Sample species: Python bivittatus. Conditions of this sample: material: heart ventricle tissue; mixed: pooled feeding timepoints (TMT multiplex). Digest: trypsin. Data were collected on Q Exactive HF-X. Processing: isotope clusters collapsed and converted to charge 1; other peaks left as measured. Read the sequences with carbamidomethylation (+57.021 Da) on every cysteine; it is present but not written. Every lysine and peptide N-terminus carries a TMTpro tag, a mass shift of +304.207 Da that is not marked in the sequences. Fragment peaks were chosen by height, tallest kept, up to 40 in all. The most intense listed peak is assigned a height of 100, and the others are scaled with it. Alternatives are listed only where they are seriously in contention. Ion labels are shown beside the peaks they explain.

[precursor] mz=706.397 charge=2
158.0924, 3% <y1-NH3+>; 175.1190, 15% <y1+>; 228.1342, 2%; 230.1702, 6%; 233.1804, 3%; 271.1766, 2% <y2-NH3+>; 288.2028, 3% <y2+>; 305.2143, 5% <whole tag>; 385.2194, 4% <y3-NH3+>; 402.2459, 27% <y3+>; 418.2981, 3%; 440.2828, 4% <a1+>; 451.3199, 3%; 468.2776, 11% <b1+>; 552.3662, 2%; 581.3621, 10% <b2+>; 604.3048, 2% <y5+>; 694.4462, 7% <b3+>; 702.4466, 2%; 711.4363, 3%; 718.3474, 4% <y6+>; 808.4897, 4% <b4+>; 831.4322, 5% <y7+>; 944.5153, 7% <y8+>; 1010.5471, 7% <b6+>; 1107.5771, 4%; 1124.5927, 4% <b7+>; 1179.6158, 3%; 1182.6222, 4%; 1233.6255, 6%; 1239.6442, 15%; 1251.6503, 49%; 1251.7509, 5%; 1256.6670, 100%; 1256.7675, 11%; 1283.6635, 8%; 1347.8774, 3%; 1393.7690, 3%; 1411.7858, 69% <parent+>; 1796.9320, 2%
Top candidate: YLLNSDNLR (firm)
Modified residues: only the fixed ones
Molecular formula: C56[13C]7H103N15[15N]2O19
Matched intensity: 45%
Bonds covered: 7 of 8
Protein match: Presequence protease, mitochondrial (PITRM1, A0A9F5J351)
Organism: Python bivittatus
Measured neutral mass: 1410.779 Da
Residues the ladder does not order: S5-D6